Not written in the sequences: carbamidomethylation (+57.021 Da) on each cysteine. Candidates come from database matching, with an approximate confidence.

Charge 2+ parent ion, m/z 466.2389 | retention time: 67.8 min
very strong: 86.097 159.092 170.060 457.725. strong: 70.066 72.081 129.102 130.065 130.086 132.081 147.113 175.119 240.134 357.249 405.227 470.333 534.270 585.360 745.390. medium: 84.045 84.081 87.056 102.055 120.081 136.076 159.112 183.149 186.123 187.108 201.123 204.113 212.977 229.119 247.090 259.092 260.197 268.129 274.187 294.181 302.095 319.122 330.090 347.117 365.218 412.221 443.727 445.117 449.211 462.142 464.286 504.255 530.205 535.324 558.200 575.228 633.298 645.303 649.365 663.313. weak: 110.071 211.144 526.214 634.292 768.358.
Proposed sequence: WCDLPIK (confidence 99%)
Theoretical neutral mass: 930.4633 Da
Precursor mass error: -0.1 ppm
Organism: Cryptococcus neoformans
Observed mass: 930.463 Da
Residues whose order the peaks leave open: none
Matched peaks: 70.066: immonium P, 84.081: immonium K-NH3, 86.097: immonium L/I, 129.102: y1-H2O+, 130.086: y1-NH3+, 147.113: y1+, 159.092: immonium W, 183.149: int. LP-CO, 201.123: int. DL-CO, 211.144: int. LP, 229.119: int. DL, 260.197: y2+, 319.122: a2+, 347.117: b2+, 357.249: y3+, 457.725: precursor-NH3++, 462.142: b3+, 470.333: y4+, 575.228: b4+, 585.360: y5+, 745.390: y6+
Probably co-isolated: ARFEEINAVAFK (3+), giving 294.181: y2+, 365.218: y3+, 464.286: y4+, 504.255: b4+, 535.324: y5+, 633.298: b5+, 649.365: y6+

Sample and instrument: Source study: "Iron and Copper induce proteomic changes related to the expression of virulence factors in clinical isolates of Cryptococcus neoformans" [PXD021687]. Sample from Cryptococcus neoformans VNI. Sample details: strain: clinical isolate 2807 (VNI); material: cytoplasmic protein extract of yeast cells; medium: minimal medium. Proteins were cut into peptides with trypsin. The data come from Q Exactive HF.